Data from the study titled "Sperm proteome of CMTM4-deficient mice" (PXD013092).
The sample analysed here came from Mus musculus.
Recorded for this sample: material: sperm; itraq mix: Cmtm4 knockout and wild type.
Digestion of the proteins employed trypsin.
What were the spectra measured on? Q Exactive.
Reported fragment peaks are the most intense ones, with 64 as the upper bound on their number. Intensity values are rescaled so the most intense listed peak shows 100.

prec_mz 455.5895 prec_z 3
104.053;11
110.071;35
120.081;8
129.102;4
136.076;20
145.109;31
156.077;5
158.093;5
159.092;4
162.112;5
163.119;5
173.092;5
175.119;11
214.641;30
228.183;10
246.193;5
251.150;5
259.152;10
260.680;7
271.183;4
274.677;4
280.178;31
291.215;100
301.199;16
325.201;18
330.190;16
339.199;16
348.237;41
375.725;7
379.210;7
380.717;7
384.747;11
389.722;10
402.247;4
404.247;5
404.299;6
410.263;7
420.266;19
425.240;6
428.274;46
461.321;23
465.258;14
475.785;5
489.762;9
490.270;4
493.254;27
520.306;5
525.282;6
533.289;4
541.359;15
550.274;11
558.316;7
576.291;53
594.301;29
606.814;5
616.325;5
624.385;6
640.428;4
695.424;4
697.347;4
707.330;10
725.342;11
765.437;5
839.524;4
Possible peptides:
- [iTRAQ4plex]-NAYTMVLHK[iTRAQ4plex] - very strong, 99%
Modifications: an iTRAQ 4-plex tag on the N-terminus and an iTRAQ 4-plex tag on K9
Elemental formula: C56[13C]6H101N15[15N]2O15S
Calculated monoisotopic mass: 1363.7526 Da
Mass error: -4.3 ppm
Matched intensity: 56%
Bonds covered: 8 of 8
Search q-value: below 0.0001
Residues whose order the peaks leave open: none
Explained peaks: imm M (104.053) | imm H (110.071) | imm Y (136.076) | tag ion (145.109) | y2^2 (214.641) | int(LH) (251.150) | b1 (259.152) | y3^2 (271.183) | y1 (291.215) | b2 (330.190) | y2-H2O (410.263) | y2 (428.274) | a3 (465.258) | b3 (493.254) | y3 (541.359) | b4-H2O (576.291) | b4 (594.301) | y4 (640.428) | a5 (697.347) | b5-H2O (707.330) | b5 (725.342)